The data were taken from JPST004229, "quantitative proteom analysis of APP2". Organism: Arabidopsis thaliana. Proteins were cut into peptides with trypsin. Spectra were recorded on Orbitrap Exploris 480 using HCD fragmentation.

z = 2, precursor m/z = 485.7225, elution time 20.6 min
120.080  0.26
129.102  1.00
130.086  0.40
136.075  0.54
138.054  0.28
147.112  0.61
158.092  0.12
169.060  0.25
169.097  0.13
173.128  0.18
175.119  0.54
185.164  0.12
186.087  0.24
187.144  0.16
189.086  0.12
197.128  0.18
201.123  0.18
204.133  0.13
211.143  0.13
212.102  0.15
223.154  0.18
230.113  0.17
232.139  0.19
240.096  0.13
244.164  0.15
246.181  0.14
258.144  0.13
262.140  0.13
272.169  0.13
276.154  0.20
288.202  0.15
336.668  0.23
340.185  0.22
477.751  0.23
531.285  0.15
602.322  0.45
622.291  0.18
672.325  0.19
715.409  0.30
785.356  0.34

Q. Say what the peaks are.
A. 120.080 immonium F; 136.075 immonium Y; 158.092 a(2); 169.060 b(2)-NH3; 175.119 y(1); 186.087 b(2); 232.139 y(2); 622.291 y(5); 785.356 y(6)

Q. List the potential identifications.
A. GQYNFEGR [95%]

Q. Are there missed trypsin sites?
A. Count: 0.

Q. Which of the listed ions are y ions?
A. y1, y2, y5 and y6.

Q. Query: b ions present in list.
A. b2.

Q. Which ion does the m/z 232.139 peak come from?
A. The signal at m/z 232.139 corresponds to y(2), namely the last 2 residues (GR), charge 1+.